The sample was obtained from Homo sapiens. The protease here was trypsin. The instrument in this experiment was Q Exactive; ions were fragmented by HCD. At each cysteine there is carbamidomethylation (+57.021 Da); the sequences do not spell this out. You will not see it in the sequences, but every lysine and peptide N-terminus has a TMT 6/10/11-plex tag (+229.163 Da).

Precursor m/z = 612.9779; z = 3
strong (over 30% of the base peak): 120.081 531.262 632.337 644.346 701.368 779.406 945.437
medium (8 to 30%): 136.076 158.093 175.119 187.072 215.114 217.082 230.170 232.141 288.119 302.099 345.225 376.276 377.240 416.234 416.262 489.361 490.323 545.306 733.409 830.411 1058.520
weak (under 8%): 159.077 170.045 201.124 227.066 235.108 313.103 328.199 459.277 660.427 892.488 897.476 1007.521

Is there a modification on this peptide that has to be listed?
No modification to report.

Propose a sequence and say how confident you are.
GEDIGEDLFSEALGR (firm)

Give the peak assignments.
175.119: y1 +R; 232.141: y2 +G; 345.225: y3 +L; 416.262: y4 +A; 545.306: y5 +E; 632.337: y6 +S; 779.406: y7 +F; 892.488: y8 +L; 1007.521: y9 +D; 416.234: b2 +GE; 531.262: b3 +D; 644.346: b4 +I; 701.368: b5 +G; 830.411: b6 +E; 945.437: b7 +D; 1058.520: b8 +L; 158.093: y1-NH3; 215.114: y2-NH3; 328.199: y3-NH3; 159.077: GE-CO internal; 187.072: GE internal; 217.082: SE internal; 235.108: FS internal; 288.119: SEA internal; 302.099: GED internal; 120.081: imm(F); 230.170: intact tag

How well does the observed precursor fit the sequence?
Error +0.8 ppm vs. calculated m/z 612.9774.

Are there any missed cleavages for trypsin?
None present.

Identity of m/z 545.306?
m/z 545.306 is y5: the last 5 residues (EALGR), charge 1+.